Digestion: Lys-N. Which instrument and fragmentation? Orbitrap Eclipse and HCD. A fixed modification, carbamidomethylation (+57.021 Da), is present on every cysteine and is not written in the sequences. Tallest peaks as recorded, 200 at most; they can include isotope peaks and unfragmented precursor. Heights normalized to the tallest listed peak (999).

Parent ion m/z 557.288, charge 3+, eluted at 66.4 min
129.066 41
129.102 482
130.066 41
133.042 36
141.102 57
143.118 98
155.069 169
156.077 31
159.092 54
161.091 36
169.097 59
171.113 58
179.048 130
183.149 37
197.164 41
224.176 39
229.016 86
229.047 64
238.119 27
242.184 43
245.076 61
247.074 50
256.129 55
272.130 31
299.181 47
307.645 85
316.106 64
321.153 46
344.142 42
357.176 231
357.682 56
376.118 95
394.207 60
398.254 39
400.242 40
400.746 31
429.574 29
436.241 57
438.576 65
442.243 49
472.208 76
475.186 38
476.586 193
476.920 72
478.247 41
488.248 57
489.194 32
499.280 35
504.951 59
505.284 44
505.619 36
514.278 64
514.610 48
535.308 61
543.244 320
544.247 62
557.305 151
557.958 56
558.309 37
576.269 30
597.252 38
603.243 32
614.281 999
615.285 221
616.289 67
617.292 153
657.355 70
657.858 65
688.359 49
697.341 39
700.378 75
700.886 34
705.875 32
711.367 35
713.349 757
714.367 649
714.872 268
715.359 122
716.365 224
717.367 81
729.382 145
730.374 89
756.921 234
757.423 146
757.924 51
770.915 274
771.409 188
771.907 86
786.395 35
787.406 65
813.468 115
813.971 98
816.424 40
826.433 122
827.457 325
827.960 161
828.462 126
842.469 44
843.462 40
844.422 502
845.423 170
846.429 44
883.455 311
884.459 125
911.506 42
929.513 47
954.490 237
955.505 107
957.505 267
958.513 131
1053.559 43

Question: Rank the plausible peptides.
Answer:
1. KLMDEVAGIVAARHC (99%)

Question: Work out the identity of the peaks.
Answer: {"179.05": "y1", "316.11": "y2", "472.21": "y3", "543.24": "y4", "614.28": "y5", "307.65": "y5(2+)", "713.35": "y6", "357.18": "y6(2+)", "826.43": "y7", "883.46": "y8", "954.49": "y9", "1053.56": "y10", "242.18": "b2", "488.25": "b4", "617.29": "b5", "716.37": "b6", "787.41": "b7", "394.21": "b7(2+)", "844.42": "b8", "957.51": "b9", "597.25": "y5-NH3", "224.18": "b2-H2O", "816.42": "a8", "929.51": "a9", "129.07": "int(AG)", "143.12": "int(VA-CO)", "171.11": "int(VA)", "245.08": "int(DE)", "247.07": "int(MD)", "299.18": "int(AAR)", "344.14": "int(DEV)", "376.12": "int(MDE)", "436.24": "int(AARH)", "475.19": "int(MDEV)", "133.04": "immonium C(cam)", "544.25": "y4 isotope", "615.29": "y5 isotope", "616.29": "y5 2nd isotope", "717.37": "b6 isotope", "845.42": "b8 isotope", "846.43": "b8 2nd isotope", "884.46": "y8 isotope", "958.51": "b9 isotope"}